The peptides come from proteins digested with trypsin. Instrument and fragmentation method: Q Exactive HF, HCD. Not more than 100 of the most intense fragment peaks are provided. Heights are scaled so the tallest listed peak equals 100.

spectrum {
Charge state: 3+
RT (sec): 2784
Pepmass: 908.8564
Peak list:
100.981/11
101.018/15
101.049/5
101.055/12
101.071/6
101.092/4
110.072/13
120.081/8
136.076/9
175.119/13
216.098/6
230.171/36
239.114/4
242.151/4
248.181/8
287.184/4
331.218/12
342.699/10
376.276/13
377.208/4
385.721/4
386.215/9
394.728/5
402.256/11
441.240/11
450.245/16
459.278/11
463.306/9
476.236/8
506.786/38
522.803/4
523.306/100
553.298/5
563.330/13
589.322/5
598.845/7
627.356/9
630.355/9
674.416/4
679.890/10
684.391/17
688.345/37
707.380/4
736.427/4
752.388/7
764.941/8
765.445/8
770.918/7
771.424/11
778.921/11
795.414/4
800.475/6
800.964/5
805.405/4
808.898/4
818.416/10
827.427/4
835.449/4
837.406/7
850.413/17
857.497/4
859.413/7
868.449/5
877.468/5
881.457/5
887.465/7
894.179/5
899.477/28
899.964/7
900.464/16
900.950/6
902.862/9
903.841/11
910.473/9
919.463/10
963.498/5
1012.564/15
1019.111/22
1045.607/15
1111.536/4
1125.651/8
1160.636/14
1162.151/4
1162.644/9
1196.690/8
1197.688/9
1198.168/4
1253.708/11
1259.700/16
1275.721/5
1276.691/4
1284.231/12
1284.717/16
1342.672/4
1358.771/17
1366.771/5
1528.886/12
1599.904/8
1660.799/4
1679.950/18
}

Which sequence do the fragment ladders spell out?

The precursor at m/z 908.8564 with charge 3+ has a neutral mass of 2723.547 Da.

Here is the y series, read from the C-terminus and starting from water plus a proton (19.018):
y1 175.119: +156.101 = R
y ion 688.345: +513.226 = a gap (residues unknown)
y ion 1045.607: +357.262 = K(+229.16)
y ion 1160.636: +115.029 = D
y ion 1259.700: +99.064 = V
y ion 1358.771: +99.071 = V
y ion 1528.886: +170.115 = possibly A + V, or G + L/I
y ion 1599.904: +71.018 = A
Difference between MH+ and the last y ion: 1124.65 = a gap (residues unknown)

b ladder (N-terminus first), start = proton (1.007):
b1 331.218: +330.211 = T with the terminal +229.16
b2 402.256: +71.038 = A
b3 459.278: +57.022 = G
b5 684.391: +225.113 = possibly P + Q
b6 771.424: +87.033 = S
b7 899.477: +128.053 = Q
b8 1012.564: +113.087 = L/I
b9 1125.651: +113.087 = L/I
b10 1196.690: +71.039 = A
b11 1253.708: +57.018 = G
b ion 1679.950: +426.242 = a gap (residues unknown)

b 1253.708 plus y 1358.771 differs from the neutral mass plus two protons by 113.08 = L/I

The steps fix [+229.1629]-TAG<225.113>SQLLAGLVVDK[+229.1629]<513.226>R, where a mass stands for residues that they leave open. Read L as L or I.

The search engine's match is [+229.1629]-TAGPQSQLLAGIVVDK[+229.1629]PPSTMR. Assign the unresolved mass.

225.113: PQ, 225.111 by calculation
513.226: PPSTM, 513.226 by calculation
The peptide's calculated mass is 2723.541 Da.

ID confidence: 99%
Identified fragments:
- immonium Q, 101.071
- y1, 175.119
- int QS, 216.098
- tag ion, 230.171
- y4-17(2+), 239.114
- int QL, 242.151
- b1, 331.218
- b2, 402.256
- b3, 459.278
- y4-18, 476.236
- y7(2+), 523.306
- y9(2+), 630.355
- y10(2+), 679.890
- b5, 684.391
- y6, 688.345
- y11(2+), 736.427
- y12(2+), 764.941
- y12(2+) M+1, 765.445
- b6, 771.424
- b7-18, 881.457
- b7, 899.477
- prec-18(3+), 902.862
- b8, 1012.564
- b16(2+), 1019.111
- y7, 1045.607
- b9, 1125.651
- y8, 1160.636
- y20(2+), 1162.151
- y20(2+) M+1, 1162.644
- b10, 1196.690
- y21(2+), 1197.688
- b11, 1253.708
- y9, 1259.700
- b21(2+), 1275.721
- y10, 1358.771
- y12, 1528.886
- y13, 1599.904
- b15, 1679.950